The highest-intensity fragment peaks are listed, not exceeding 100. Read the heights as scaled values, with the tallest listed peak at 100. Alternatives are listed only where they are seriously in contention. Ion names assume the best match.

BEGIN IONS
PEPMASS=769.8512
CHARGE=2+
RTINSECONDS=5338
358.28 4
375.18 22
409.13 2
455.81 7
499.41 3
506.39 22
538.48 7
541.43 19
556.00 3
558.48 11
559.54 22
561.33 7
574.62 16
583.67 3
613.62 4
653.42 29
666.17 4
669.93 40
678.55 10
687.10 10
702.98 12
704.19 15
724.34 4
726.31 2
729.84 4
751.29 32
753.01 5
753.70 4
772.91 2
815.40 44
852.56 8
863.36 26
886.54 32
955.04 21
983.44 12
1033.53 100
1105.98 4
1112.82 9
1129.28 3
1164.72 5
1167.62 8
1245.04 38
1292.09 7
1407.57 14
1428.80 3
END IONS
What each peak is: y3-NH3 at 358.28, y3 at 375.18, b4-H2O at 409.13, y4 at 506.39, b5-H2O at 538.48, y5 at 653.42, y6 at 724.34, b7 at 815.40, y7 at 852.56, b8 at 886.54, y8 at 983.44, b9 at 1033.53, y9 at 1112.82, b10 at 1164.72, b12 at 1407.57
Rank 1: VTPEEMQAFMQDI (very strong)
Error: +5.6 ppm
Explained intensity: 48%
Cleavages seen: 8 of 12
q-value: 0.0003
Species: Rhizobium leguminosarum

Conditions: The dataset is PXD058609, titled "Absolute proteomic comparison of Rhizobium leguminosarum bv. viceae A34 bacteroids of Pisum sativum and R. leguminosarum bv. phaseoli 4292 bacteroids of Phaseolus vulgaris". Digestion: trypsin. Instrument = LTQ Orbitrap; fragmentation = CID. Fragment m/z values are accurate only to about 0.5.